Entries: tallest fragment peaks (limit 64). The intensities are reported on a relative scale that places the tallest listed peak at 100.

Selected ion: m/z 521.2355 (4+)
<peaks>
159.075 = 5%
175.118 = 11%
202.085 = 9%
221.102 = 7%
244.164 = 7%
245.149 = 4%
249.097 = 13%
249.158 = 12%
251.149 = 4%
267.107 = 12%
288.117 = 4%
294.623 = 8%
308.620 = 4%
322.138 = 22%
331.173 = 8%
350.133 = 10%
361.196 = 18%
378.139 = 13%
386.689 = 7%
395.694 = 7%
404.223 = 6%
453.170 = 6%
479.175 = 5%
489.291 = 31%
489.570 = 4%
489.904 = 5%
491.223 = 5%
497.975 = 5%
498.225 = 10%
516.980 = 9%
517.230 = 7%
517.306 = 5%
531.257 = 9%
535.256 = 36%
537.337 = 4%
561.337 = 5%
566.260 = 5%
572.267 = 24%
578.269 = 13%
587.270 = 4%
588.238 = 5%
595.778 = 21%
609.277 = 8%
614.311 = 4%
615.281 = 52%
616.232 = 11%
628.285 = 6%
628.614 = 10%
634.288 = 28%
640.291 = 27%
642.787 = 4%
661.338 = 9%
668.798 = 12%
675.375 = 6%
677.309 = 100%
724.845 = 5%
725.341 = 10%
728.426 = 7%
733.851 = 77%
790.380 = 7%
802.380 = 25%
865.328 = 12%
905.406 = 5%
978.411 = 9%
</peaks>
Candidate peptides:
- (+57.02)-YEEHLYERDEGDKWR (prob. 0.50)
- YE(+57.02)EHLYERDEGDKWR (prob. 0.20)
- another sequence or form (prob. 0.30)
The site of the modification is ambiguous.
Assigned peaks, taking the likeliest candidate:
175.12	y1
361.20	y2
489.29	y3
245.15	y3++
661.34	y5
331.17	y5++
790.38	y6
395.69	y6++
905.41	y7
531.26	y8++
595.78	y9++
677.31	y10++
733.85	y11++
489.57	y11+++
802.38	y12++
535.26	y12+++
578.27	y13+++
350.13	b2
479.18	b3
616.23	b4
308.62	b4++
386.69	y6-H2O++
587.27	y9-NH3++
668.80	y10-NH3++
724.85	y11-H2O++
725.34	y11-NH3++
322.14	a2
588.24	a4
516.98	parent-NH3++++
249.10	int EH-H2O
251.15	int HL
267.11	int EH
489.90	y11+++ isotope
517.23	parent-NH3++++ isotope

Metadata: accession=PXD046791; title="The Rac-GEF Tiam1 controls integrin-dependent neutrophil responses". The sample originates from Mus musculus. Experimental condition: material: neutrophils; treatment: fMLP; bait GST-Rac1-G15A; extract: GST-Rac1-G15A pull-down, high-pH reversed-phase fractions. Protease: trypsin. Instrument = Orbitrap Fusion Lumos; fragmentation = HCD.